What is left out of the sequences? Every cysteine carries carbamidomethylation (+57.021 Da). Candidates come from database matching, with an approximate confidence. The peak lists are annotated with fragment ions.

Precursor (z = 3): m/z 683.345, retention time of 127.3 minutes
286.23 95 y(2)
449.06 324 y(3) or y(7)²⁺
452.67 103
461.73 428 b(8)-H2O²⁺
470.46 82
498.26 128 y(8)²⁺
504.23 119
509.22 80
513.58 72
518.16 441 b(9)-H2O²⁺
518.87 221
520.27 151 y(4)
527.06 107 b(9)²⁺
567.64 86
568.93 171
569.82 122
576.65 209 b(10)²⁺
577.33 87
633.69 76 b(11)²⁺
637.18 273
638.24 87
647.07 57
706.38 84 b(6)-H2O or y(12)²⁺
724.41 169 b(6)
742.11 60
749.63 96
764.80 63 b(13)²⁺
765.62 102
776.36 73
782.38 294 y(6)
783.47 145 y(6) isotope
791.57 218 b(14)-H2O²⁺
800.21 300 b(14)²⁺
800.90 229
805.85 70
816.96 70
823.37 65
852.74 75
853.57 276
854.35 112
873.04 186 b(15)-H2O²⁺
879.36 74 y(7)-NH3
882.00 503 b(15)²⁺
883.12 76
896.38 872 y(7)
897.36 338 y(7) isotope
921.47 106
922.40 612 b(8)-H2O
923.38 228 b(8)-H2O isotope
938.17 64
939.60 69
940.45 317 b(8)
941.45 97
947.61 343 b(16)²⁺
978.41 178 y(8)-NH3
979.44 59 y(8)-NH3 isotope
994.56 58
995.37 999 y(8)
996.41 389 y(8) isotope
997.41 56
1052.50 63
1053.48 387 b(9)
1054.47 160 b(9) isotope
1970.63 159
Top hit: R[Label:13C(6)15N(4)]LEDLSESIVNDFAYMK[Label:13C(6)15N(2)], probability 0.99
PTMs: a heavy SILAC label on R1 and a heavy SILAC label on K17 | Theoretical neutral mass: 2047.0051 Da | Bonds covered: 9 of 16 | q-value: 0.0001 | Protein match: Transmembrane emp24 domain-containing protein 10 (TMED10, P49755) | Residues: 153-169 | Taxon: Homo sapiens | Precursor neutral mass: 2047.013 Da | Order not shown by the fragments: R1-S6, E7-S8, D12-F13

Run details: Species of origin: Homo sapiens. The study identifies interaction partners of the retromer-associated sorting nexin SNX3 in human cells to understand how SNX3-retromer sorts the Wnt chaperone Wntless. GFP, GFP-SNX3 and GFP-SNX12 expressing RPE-1 cells were SILAC-labelled, immunoisolated with GFP traps, pooled and analysed together in one multiplexed LC-MS/MS dataset. Protease used: trypsin. Measured on LTQ Orbitrap Velos (CID). Fragment tolerance: 0.5 m/z.